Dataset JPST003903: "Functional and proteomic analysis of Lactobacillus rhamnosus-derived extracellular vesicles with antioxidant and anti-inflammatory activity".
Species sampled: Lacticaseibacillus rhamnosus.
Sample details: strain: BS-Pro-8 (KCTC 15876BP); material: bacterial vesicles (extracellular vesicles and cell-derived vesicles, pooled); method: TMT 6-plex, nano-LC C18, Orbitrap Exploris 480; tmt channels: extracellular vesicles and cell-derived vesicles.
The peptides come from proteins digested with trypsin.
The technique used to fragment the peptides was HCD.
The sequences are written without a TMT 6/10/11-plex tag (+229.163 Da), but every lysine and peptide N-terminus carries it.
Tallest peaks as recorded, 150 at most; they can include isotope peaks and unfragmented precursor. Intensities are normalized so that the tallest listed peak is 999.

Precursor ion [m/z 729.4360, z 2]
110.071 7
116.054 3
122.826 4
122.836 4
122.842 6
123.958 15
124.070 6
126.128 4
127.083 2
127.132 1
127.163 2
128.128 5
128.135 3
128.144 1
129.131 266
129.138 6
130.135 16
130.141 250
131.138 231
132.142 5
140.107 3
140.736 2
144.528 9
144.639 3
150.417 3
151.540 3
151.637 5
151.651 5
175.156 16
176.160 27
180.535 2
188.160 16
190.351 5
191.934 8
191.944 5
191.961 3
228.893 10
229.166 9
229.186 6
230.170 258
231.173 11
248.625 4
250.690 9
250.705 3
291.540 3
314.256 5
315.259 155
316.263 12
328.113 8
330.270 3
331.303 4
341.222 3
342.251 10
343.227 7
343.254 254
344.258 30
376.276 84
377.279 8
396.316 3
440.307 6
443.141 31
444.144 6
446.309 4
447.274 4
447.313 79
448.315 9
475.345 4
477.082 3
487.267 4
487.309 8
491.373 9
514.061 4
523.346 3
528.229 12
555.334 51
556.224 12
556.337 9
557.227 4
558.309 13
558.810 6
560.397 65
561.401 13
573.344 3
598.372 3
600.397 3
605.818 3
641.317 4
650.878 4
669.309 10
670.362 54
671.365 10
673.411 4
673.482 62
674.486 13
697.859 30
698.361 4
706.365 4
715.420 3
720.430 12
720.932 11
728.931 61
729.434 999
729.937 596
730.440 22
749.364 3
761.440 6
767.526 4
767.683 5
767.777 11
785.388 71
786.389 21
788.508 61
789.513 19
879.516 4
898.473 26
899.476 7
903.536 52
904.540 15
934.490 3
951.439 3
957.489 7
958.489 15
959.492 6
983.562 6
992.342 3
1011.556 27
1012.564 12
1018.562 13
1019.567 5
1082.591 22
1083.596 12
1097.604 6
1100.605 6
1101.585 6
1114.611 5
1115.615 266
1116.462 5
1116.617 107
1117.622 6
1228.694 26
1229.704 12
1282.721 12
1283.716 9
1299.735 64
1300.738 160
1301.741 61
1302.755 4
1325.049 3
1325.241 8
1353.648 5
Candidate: LPDDDILAK
P(correct): 0.99
Modifications: only the fixed ones
Calculated mass: 1456.8543 Da
Mass error: +2.2 ppm
Share of listed intensity explained: 84%
Cleavages seen: 8 of 8
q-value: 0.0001
Species: Lacticaseibacillus rhamnosus
Neutral mass: 1456.857 Da
Order not shown by the fragments: none
Labelled peaks: y(1) = 376.276; y(2) = 447.313; y(3) = 560.397; y(4) = 673.482; y(5) = 788.508; y(6) = 903.536; y(7) = 1018.562; y(8) = 1115.615; y(8)^2+ = 558.309; b(1) = 343.254; b(2) = 440.307; b(3) = 555.334; b(4) = 670.362; b(5) = 785.388; b(6) = 898.473; b(7) = 1011.556; b(8) = 1082.591; y(8)-H2O = 1097.604; a(1) = 315.259; a(7) = 983.562; precursor-H2O^2+ = 720.430; precursor^2+ = 729.434; int PDD = 328.113; int PDDD = 443.141; int PDDDI = 556.224; int PDDDIL = 669.309; cleaved tag = 230.170; reporter ion = 126.128; reporter ion = 127.132; reporter ion = 128.128; reporter ion = 128.135; reporter ion = 129.131; reporter ion = 129.138; reporter ion = 130.135; reporter ion = 130.141; reporter ion = 131.138; reporter ion isotope = 132.142; cleaved tag isotope = 231.173; a(1) isotope = 316.263; b(1) isotope = 344.258; y(1) isotope = 377.279; int PDDD isotope = 444.144; y(2) isotope = 448.315; b(3) isotope = 556.337; int PDDDI isotope = 557.227; y(8)^2+ isotope = 558.810; y(3) isotope = 561.401; b(4) isotope = 671.365; y(4) isotope = 674.486; precursor-H2O^2+ isotope = 720.932; precursor^2+ isotope = 729.937; precursor^2+ 2nd isotope = 730.440; b(5) isotope = 786.389; y(5) isotope = 789.513; b(6) isotope = 899.476; y(6) isotope = 904.540; b(7) isotope = 1012.564; y(7) isotope = 1019.567; b(8) isotope = 1083.596; y(8) isotope = 1116.617; y(8) 2nd isotope = 1117.622